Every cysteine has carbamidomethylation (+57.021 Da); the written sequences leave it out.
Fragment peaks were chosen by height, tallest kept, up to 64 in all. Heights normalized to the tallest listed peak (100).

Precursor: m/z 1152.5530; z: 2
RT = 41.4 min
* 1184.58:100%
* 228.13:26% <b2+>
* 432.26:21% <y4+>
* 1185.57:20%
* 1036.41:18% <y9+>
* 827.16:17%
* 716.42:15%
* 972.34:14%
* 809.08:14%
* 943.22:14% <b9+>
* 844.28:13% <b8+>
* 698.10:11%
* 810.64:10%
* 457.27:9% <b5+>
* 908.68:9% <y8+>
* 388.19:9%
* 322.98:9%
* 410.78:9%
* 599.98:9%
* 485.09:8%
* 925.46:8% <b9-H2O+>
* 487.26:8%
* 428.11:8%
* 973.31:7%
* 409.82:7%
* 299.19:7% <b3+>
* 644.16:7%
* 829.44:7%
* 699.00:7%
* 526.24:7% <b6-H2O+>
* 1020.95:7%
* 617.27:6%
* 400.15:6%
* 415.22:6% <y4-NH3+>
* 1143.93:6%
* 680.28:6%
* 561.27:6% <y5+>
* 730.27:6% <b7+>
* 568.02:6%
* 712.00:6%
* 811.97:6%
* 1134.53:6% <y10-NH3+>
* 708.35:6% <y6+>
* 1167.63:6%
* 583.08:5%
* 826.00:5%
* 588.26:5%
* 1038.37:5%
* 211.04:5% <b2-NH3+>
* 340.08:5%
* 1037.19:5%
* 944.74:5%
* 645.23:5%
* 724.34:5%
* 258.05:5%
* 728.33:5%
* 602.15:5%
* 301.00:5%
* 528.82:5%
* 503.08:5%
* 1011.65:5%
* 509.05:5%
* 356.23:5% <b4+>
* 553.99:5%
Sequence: VQAGTSWNVIPDQAEM[Oxidation]EGTVR (confidence 99%)
Modifications: oxidation on M16; Elemental formula: C97H154N28O35S; Calculated monoisotopic mass: 2303.0852 Da; Explained intensity: 28%; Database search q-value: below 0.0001; Precursor neutral mass: 2303.091 Da; Stretches of unproven order: V1-Q2, S6-W7, I10-D12, A14-E15, G18-R21

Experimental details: Organism(s): Bacillus subtilis subsp. subtilis NCIB 3610 = ATCC 6051 = DSM 10. Digestion enzyme: trypsin. Ions fragmented via HCD. Fragment m/z values are accurate only to about 0.5.